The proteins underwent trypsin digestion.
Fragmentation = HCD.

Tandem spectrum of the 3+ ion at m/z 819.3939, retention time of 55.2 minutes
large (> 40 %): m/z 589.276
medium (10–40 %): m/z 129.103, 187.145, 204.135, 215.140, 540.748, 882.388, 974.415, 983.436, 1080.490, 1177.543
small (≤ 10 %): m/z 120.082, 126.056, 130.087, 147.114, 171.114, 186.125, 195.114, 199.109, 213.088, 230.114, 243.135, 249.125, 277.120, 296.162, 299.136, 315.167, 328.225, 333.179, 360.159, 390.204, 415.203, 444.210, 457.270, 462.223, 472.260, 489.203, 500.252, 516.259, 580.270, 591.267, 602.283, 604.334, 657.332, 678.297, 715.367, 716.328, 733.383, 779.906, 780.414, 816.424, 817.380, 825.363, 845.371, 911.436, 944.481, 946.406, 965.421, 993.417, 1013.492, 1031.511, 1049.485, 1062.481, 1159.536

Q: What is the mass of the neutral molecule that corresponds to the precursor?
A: Neutral mass = 3 × (m/z − 1.00728) = 2455.160 Da.

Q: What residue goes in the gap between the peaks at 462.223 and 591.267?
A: gap=129.044; residue=glutamate (E); residue mass=129.043

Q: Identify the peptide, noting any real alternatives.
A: TLLEFETQSMVPPTGFSEEEGK, 99%

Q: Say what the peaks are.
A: 120.082: Imm-F | 129.103: y1-H2O | 130.087: y1-NH3 | 147.114: y1 | 171.114: internal-PT-CO | 186.125: y2-H2O | 187.145: a2 | 195.114: internal-PP | 199.109: internal-PT | 204.135: y2 | 215.140: b2 | 230.114: internal-TQ | 243.135: internal-LE | 249.125: internal-EF-CO | 277.120: internal-EF | 296.162: internal-PPT | 315.167: y3-H2O | 328.225: b3 | 333.179: y3 | 390.204: internal-LEF | 415.203: internal-SMVP | 444.210: y4-H2O | 457.270: b4 | 462.223: y4 | 500.252: internal-PPTGF | 540.748: y10²⁺ | 580.270: y11-H2O²⁺ | 589.276: y11²⁺ | 591.267: y5 | 604.334: b5 | 678.297: y6 | 715.367: b6-H2O | 733.383: b6 | 816.424: b7-H2O | 825.363: y7 | 882.388: y8 | 944.481: b8-H2O | 965.421: y9-H2O | 983.436: y9 | 1031.511: b9-H2O | 1062.481: y10-H2O | 1080.490: y10 | 1159.536: y11-H2O | 1177.543: y11

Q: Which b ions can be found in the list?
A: b2, b3, b4, b5 and b6.

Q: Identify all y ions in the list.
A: y1, y2, y3, y4, y5, y6, y7, y8, y9, y10 and y11.

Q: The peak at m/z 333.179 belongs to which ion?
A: The peak at m/z 333.179 is the ion y3, which here means the last 3 residues (EGK), charge 1+.